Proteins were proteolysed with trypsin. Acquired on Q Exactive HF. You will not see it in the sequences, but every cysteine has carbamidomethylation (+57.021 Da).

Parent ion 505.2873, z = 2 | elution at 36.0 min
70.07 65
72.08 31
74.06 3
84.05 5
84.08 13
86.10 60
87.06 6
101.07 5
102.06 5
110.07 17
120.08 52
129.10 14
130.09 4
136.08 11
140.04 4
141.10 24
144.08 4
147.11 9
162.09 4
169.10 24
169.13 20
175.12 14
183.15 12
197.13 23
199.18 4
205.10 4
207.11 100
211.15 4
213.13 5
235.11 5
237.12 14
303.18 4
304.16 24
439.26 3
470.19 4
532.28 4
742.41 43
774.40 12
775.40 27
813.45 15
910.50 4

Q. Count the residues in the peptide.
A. Residue count: 9.

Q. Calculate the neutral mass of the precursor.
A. A neutral mass of 1008.560 Da follows from (m/z − 1.00728) × 2.

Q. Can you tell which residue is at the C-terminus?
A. Arginine (R)

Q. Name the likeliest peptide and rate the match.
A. VPAPIIDQ[Deamidated]R 98%

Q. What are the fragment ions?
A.
mz,ion
70.07,imm P
72.08,imm V
86.10,imm L/I
141.10,internal PA-CO
169.10,internal PA
169.13,a2
175.12,y1
183.15,internal PI-CO
197.13,b2
211.15,internal PI
304.16,y2
532.28,y4
742.41,y6
813.45,y7
910.50,y8

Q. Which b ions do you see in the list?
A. b2.

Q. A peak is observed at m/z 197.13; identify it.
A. The ion observed at m/z 197.13 is b2. It represents the first 2 residues (VP), charge 1+.